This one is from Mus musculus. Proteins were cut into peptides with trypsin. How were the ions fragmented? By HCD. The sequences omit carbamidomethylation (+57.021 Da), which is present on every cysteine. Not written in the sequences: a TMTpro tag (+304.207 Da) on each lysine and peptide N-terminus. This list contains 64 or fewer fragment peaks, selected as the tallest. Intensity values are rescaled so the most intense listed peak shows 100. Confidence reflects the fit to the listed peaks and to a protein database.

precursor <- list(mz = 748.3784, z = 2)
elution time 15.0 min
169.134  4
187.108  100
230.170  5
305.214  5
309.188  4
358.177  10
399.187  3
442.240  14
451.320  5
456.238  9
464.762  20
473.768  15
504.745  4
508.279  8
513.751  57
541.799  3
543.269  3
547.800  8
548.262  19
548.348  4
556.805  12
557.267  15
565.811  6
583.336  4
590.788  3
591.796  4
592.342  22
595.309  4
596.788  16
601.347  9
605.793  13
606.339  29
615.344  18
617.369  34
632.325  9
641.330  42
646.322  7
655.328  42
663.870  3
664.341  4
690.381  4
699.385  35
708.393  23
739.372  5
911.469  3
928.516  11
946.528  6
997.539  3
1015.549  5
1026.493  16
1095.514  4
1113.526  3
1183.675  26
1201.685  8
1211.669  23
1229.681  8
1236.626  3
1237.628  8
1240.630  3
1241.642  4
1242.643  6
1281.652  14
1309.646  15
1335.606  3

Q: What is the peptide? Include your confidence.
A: SRS[Phospho]PVDSPVPA
Assignment confidence: fairly confident, 95%

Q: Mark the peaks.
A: 187.11: y2, 305.21: whole tag, 399.19: internal PVDS, 456.24: b5++, 464.76: b6-H3PO4++, 504.75: b6-H2O++, 508.28: b7-H3PO4++, 513.75: b6++, 548.26: b7-H2O++, 548.35: b2, 556.81: b8-H3PO4++, 557.27: b7++, 595.31: internal PVDSPV, 596.79: b8-H2O++, 605.79: b8++, 606.34: b9-H3PO4++, 617.37: b3-H3PO4, 646.32: b9-H2O++, 655.33: b9++, 699.39: prec-H3PO4++, 739.37: prec-H2O++, 911.47: b5, 928.52: b6-H3PO4, 1015.55: b7-H3PO4, 1026.49: b6, 1095.51: b7-H2O, 1113.53: b7, 1211.67: b9-H3PO4, 1281.65: a9, 1309.65: b9

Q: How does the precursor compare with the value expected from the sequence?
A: The calculated m/z is 748.3775, so the error is +1.2 ppm.

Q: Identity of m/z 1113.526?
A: At m/z 1113.526: b7, corresponding to the first 7 residues (SRSPVDS), charge 1+.